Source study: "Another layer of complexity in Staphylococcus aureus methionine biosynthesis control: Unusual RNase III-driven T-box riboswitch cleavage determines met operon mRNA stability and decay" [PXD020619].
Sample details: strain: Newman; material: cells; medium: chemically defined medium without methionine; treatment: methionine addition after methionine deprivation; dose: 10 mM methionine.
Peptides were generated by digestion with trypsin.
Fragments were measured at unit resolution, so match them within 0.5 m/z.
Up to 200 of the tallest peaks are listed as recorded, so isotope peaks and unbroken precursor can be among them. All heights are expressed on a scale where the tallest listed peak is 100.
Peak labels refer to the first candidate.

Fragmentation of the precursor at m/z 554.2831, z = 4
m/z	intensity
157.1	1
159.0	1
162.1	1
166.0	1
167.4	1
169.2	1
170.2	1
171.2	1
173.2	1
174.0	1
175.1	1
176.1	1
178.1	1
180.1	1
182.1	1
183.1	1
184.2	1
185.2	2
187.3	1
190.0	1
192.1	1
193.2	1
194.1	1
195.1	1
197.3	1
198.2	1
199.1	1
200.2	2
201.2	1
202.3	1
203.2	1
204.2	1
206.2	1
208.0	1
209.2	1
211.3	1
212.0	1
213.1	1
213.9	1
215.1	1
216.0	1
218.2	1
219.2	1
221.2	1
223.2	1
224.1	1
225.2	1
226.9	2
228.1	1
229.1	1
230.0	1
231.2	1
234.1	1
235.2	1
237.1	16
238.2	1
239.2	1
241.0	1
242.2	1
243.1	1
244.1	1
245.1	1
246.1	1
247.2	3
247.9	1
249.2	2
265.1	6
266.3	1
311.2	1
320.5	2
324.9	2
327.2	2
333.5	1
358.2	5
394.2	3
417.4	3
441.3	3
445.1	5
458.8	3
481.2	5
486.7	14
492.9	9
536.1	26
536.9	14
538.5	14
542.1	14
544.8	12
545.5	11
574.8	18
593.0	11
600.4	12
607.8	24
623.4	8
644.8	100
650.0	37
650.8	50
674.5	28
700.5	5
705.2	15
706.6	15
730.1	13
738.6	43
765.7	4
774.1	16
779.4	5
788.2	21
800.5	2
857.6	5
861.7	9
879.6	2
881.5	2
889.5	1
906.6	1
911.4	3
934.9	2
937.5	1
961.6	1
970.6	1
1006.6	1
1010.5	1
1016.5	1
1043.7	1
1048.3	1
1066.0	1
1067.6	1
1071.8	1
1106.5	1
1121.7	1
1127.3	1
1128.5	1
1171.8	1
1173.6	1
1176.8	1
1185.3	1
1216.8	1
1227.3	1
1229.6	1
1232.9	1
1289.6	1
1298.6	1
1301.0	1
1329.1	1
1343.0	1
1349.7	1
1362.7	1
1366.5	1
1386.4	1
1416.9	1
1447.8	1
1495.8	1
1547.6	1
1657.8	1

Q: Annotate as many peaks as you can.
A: 237.1 (a2) | 265.1 (b2) | 394.2 (b3) | 458.8 (b7^2) | 574.8 (y14^3) | 600.4 (y10^2) | 607.8 (y15^3) | 644.8 (y16-H2O^3) | 650.0 (y11^2) | 650.8 (y16^3) | 705.2 (y17^3) | 706.6 (y12^2) | 788.2 (y13^2) | 861.7 (y14^2) | 911.4 (y15^2)

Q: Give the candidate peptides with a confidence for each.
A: TYEVM[Oxidation]YIVRPNIEEDAKK
ID confidence: 99%

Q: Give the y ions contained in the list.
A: y10, y11, y12, y13, y14, y15, y16 and y17.

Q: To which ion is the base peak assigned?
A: The ion observed at m/z 644.8 is y16-H2O^3. It represents the last 16 residues (EVMYIVRPNIEEDAKK), charge 3+ after loss of water.

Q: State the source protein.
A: Small ribosomal subunit protein bS6 (rpsF, A6QE47), residues 3 to 20.

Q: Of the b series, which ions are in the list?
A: b2, b3 and b7.